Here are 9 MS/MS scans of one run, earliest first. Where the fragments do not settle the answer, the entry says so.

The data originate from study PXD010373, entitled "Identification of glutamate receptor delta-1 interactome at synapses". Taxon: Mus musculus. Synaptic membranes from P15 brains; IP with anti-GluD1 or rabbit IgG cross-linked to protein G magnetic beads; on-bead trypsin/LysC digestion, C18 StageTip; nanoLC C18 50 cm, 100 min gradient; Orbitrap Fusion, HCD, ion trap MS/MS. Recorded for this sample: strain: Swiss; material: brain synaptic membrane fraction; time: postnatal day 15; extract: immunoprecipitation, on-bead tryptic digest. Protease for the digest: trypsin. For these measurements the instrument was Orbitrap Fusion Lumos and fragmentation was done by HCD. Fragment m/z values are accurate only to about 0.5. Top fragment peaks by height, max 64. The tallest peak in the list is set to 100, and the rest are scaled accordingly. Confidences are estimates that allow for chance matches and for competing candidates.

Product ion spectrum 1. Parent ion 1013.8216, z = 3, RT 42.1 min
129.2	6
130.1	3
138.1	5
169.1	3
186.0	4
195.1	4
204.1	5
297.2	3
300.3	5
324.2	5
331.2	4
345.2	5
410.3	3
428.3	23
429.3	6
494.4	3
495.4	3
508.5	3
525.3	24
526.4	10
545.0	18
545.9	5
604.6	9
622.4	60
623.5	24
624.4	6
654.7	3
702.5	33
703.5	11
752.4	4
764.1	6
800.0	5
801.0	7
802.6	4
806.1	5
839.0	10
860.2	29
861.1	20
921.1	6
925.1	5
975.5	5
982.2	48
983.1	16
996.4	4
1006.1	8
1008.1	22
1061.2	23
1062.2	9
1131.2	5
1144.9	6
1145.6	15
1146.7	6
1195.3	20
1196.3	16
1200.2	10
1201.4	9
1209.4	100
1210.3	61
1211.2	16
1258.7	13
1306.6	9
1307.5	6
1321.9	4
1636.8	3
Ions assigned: 129.2 -> y1-H2O+, 331.2 -> y3+, 345.2 -> b3+, 410.3 -> y4-H2O+, 428.3 -> y4+, 429.3 -> y4+ M+1, 525.3 -> y5+, 526.4 -> y5+ M+1, 545.0 -> b9++, 622.4 -> y6+, 623.5 -> y6+ M+1, 702.5 -> b12++, 802.6 -> b14++, 839.0 -> b23+++, 860.2 -> b15++, 975.5 -> y10+, 982.2 -> b17++, 1061.2 -> b19++, 1200.2 -> b22-H2O++, 1209.4 -> b22++, 1306.6 -> b24++
Best candidate: MGRFPVREDLSDVTDEDTGPAQPPPPSK via the M+1 peak (confidence 0.55)

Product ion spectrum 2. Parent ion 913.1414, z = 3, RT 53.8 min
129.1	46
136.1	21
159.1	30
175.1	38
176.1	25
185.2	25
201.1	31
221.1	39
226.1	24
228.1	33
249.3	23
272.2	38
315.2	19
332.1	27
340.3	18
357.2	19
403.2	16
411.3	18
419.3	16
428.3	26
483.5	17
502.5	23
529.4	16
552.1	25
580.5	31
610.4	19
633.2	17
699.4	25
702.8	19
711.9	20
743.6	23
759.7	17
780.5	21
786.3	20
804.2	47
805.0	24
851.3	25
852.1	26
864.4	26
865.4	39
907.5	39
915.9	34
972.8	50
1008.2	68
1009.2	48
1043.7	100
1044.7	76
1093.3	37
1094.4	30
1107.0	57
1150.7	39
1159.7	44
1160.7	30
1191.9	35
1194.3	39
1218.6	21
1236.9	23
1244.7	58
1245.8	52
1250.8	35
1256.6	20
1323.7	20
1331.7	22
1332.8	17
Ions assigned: 175.1 -> y1+, 221.1 -> a2+, 249.3 -> b2+, 332.1 -> b3-H2O+, 419.3 -> b4-H2O+, 502.5 -> y4+, 552.1 -> b5+, 633.2 -> b6-H2O+, 702.8 -> b20+++, 743.6 -> y13++, 759.7 -> y6+, 851.3 -> y15++, 915.9 -> y16++, 972.8 -> y17++, 1008.2 -> y18++, 1043.7 -> y19++, 1093.3 -> y20++, 1150.7 -> y21++, 1194.3 -> y22++, 1244.7 -> y23++
Best candidate: FTTSDVAAIETDKEGVQNAKEILTR via the M+1 peak (confidence 0.99)
Formula: C117H194N32O43
Source protein: Hexokinase-1 (Hk1, P17710)
Protein's organism: Mus musculus

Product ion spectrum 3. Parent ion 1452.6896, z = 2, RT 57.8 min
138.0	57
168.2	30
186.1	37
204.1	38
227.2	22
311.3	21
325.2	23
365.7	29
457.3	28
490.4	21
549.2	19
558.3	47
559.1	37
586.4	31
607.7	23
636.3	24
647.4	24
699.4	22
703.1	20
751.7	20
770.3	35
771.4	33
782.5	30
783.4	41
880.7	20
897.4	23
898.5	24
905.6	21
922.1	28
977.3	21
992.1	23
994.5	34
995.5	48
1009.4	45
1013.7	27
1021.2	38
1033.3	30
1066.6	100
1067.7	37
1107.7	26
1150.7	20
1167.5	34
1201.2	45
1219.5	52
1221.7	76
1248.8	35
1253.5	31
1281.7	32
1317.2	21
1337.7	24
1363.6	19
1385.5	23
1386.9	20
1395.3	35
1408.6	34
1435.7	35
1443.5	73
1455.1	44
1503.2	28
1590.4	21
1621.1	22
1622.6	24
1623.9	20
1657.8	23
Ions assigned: 457.3 -> b4+, 558.3 -> y6+, 586.4 -> b5+, 699.4 -> b6+, 770.3 -> b7+, 897.4 -> y9+, 994.5 -> y10+, 1107.7 -> b10+, 1150.7 -> y23-H2O++, 1281.7 -> y13+, 1443.5 -> parent-H2O++, 1622.6 -> b15+
Best candidate: DFHGELALHSLAESDGETPPIEGPGATR via the M+1 peak (confidence 0.75)

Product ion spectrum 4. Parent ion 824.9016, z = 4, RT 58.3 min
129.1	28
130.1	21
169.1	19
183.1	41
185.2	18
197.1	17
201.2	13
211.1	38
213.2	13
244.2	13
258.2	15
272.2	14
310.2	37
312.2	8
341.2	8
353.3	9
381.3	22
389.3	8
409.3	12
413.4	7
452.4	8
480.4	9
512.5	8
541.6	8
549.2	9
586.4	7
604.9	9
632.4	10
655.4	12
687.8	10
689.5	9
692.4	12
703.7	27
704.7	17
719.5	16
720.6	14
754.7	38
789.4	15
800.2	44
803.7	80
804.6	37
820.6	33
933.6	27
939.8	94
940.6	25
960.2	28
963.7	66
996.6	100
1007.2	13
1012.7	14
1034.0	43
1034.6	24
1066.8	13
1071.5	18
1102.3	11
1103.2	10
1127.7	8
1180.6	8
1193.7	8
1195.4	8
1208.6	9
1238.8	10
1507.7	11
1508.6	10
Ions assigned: 129.1 -> y1-H2O+, 169.1 -> a2+, 197.1 -> b2+, 258.2 -> y2-H2O+, 310.2 -> b3+, 381.3 -> a4+, 409.3 -> b4+, 452.4 -> a5+, 480.4 -> b5+, 549.2 -> y5+, 604.9 -> y10++, 655.4 -> y11++, 754.7 -> y13++, 820.6 -> parent-H2O++++, 939.8 -> y17++, 963.7 -> y26+++, 996.6 -> y27+++, 1066.8 -> y29+++, 1071.5 -> y9+, 1208.6 -> y10+, 1238.8 -> y22++, 1507.7 -> y13+, 1508.6 -> y13+ M+1
Best candidate: VPLVAPEDLRDDVIAN[+0.9840]APTTHTEEYSGEEK (confidence 0.30) / VPLVAPEDLR[+0.9840]DDVIANAPTTHTEEYSGEEK (confidence 0.05)
The peaks do not settle the modification site.

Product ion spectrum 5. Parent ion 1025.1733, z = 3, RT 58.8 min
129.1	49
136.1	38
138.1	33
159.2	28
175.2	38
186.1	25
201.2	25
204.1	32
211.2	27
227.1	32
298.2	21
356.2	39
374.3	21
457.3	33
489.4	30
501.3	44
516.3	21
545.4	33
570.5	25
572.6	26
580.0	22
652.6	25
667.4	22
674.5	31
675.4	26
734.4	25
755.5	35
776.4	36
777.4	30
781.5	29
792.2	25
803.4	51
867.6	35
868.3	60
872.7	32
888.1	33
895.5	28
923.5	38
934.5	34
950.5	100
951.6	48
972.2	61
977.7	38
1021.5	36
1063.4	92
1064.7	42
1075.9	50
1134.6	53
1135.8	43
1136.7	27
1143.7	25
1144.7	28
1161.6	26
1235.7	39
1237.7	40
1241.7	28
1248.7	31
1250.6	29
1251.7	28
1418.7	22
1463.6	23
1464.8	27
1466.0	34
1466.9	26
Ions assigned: 136.1 -> immonium Y, 175.2 -> y1+, 201.2 -> y3++, 545.4 -> y5+, 674.5 -> y6+, 755.5 -> b7+, 803.4 -> y7+, 895.5 -> a9+, 923.5 -> b9+, 950.5 -> y8+, 951.6 -> y8+ M+1, 977.7 -> y28+++, 1075.9 -> y21++, 1134.6 -> y10+, 1235.7 -> y11+, 1237.7 -> y24++, 1418.7 -> a16+, 1466.0 -> y28++
Best candidate: AAPEETRPAPGPGSGAYNNTALFEESGLIR via the M+1 peak (confidence 0.95)
Formula: C133H206N38O46
Source protein: Cadherin EGF LAG seven-pass G-type receptor 3 (Celsr3, Q91ZI0)
Protein's organism: Mus musculus

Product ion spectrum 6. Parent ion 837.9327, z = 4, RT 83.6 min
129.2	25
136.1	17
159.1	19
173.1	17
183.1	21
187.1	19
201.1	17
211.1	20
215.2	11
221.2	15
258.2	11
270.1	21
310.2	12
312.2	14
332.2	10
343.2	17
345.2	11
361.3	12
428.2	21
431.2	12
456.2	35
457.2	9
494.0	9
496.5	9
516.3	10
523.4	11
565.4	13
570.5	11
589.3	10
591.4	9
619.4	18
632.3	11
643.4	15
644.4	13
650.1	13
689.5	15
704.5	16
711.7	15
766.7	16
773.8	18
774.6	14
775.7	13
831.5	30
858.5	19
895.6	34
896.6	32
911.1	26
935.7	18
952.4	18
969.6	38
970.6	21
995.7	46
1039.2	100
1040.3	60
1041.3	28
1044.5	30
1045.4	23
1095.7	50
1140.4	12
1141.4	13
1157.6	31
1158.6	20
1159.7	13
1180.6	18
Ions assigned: 129.2 -> y1-H2O+, 173.1 -> b3++, 343.2 -> y3-H2O+, 345.2 -> b3+, 361.3 -> y3+, 456.2 -> b4-NH3+, 457.2 -> b4-NH3+ M+1, 589.3 -> y5+, 643.4 -> b6+, 831.5 -> y14++, 858.5 -> b9+, 895.6 -> y15++, 935.7 -> b19-H2O++, 995.7 -> y17++, 1039.2 -> y18++, 1044.5 -> b11+, 1045.4 -> b11+ M+1, 1095.7 -> y19++, 1157.6 -> b12+, 1158.6 -> b12+ M+1, 1180.6 -> y21++
Best candidate: KSEQGLGSAEGLISSLQDSQERLQSELDLTK via the M+2 peak (confidence 0.99)
Formula: C139H236N40O55
Source protein: Family with sequence similarity 184, member A (Fam184a, E9PW83)
Protein's organism: Mus musculus

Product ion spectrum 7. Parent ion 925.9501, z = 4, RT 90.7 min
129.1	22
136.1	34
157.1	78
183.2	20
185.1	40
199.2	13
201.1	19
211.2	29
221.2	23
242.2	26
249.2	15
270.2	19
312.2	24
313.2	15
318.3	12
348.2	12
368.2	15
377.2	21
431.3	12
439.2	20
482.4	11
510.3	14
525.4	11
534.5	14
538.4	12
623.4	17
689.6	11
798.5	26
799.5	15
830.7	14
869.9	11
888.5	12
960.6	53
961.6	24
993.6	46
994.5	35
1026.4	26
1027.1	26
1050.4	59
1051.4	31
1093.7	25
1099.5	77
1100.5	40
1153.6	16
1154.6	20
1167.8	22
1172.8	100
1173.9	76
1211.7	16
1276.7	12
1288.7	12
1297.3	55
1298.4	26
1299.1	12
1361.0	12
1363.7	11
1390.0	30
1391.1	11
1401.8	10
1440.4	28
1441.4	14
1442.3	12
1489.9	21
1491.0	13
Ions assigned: 129.1 -> y1-H2O+, 136.1 -> immonium Y, 157.1 -> a2+, 185.1 -> b2+, 242.2 -> b3+, 312.2 -> y5++ or b6++, 348.2 -> y3+, 377.2 -> a4+, 623.4 -> y5+ or b6+, 960.6 -> y25+++, 993.6 -> y26+++, 1050.4 -> y28+++, 1099.5 -> y29+++, 1167.8 -> y19++, 1172.8 -> y31+++, 1211.7 -> y20++, 1297.3 -> y22++, 1361.0 -> y23++, 1390.0 -> y24++, 1440.4 -> y25++, 1489.9 -> y26++
Best candidate: ALGYFAVVTGKGNSSESIEAIREYEEEFFQNSK via the M+1 peak (confidence 0.35)

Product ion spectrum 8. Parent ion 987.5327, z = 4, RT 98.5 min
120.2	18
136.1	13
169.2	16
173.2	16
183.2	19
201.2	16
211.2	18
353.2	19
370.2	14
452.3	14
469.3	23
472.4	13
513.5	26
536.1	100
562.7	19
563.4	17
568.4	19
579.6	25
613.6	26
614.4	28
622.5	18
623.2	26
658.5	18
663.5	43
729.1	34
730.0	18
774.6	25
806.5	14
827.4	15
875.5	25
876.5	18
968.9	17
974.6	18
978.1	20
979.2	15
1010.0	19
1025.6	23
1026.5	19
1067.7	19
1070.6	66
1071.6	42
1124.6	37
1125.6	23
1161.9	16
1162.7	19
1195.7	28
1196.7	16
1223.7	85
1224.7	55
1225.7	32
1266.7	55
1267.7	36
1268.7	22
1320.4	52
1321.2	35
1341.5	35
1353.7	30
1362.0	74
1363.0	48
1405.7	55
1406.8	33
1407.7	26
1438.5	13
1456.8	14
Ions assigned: 120.2 -> immonium F, 469.3 -> y5-H2O+, 513.5 -> b11++, 536.1 -> y10++, 562.7 -> b12++, 876.5 -> y8+, 974.6 -> y28+++, 1025.6 -> b11+, 1026.5 -> b11+ M+1, 1070.6 -> y10+, 1071.6 -> y10+ M+1, 1124.6 -> b12+, 1125.6 -> b12+ M+1, 1195.7 -> a13+, 1223.7 -> b13+, 1224.7 -> b13+ M+1, 1266.7 -> y12+, 1267.7 -> y12+ M+1, 1362.0 -> y26++
Best candidate: GSEGAERLPGAVVPPVN[+0.9840]GVEIHVDSVLPVPPIEFGVSPK via the M+1 peak (confidence 0.45) / GSEGAERLPGAVVPPVNGVEIHVDSVLPVPPIEFGVSPK via the M+2 peak (confidence 0.15)
The extra dalton could be deamidation or an isotope peak.

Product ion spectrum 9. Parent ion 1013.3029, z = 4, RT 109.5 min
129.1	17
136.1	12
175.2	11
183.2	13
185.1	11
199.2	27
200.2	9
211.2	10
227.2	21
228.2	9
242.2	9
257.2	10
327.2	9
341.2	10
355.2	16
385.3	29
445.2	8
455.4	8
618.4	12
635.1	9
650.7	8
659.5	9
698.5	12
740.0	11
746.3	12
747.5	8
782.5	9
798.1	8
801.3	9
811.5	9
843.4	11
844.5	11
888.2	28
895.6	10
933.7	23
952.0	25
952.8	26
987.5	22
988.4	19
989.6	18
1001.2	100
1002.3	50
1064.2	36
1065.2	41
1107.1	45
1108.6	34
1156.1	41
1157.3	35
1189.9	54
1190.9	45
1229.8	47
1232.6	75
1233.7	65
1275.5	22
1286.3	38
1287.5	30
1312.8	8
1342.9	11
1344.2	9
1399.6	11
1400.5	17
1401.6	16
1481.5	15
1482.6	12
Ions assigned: 136.1 -> immonium Y, 175.2 -> y1+, 199.2 -> a2+, 227.2 -> b2+, 327.2 -> a3+, 355.2 -> b3+, 385.3 -> y3+, 782.5 -> y21+++, 843.4 -> b8-NH3+, 888.2 -> y16++, 895.6 -> y24+++, 933.7 -> y25+++, 952.8 -> y17++, 1001.2 -> y18++, 1064.2 -> y28+++, 1065.2 -> y19++, 1107.1 -> y29+++, 1108.6 -> y20++, 1156.1 -> y30+++, 1189.9 -> y31+++, 1229.8 -> y22++, 1232.6 -> y33+++, 1286.3 -> y23++, 1312.8 -> y35+++, 1342.9 -> y24++, 1399.6 -> y25++, 1481.5 -> y26++
Best candidate: LLQGATFEEVYNIILESKPEPQVELVVSRPIGDIPR via the M+1 peak (confidence 0.50) / LLQGATFEEVYN[+0.9840]IILESKPEPQVELVVSRPIGDIPR (confidence 0.35)
The extra dalton could be deamidation or an isotope peak.
Source protein: Regulating synaptic membrane exocytosis protein 2 (Rims2, Q9EQZ7)
Protein's organism: Mus musculus